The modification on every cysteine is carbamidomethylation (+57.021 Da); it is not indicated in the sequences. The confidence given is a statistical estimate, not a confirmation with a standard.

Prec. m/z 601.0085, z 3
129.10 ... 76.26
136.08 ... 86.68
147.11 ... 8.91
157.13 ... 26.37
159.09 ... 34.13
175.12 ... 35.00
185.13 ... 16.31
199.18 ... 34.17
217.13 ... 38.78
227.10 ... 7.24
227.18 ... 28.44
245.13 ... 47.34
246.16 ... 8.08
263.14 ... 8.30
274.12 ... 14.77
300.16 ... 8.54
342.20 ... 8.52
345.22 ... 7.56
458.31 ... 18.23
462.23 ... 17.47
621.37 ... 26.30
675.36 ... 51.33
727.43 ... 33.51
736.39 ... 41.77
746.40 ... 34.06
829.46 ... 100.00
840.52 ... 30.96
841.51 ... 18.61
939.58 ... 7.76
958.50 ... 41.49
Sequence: LLIDAVTPELDYLVAR
Certainty: 45%
Alternative assignments: LLLDAVTPELDYLVAR, probability 45%
Observed mass: 1800.004 Da
Assigned peaks for the leading candidate:
* 175.12 = y1
* 246.16 = y2
* 345.22 = y3
* 458.31 = y4
* 621.37 = y5
* 736.39 = y6
* 227.18 = b2
* 199.18 = a2
* 300.16 = internal IDA
* 342.20 = internal LID
* 136.08 = imm. Y

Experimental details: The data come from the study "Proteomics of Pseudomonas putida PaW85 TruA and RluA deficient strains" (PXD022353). The sample derives from Pseudomonas putida KT2440. Sample details: strain: PaW85 (KT2440 isogenic); material: whole cells; genotype: wild type; medium: M9 glucose + casamino acids; time: mid-log phase. Proteins were cut into peptides with trypsin. Measurements were performed with LTQ Orbitrap XL as the instrument.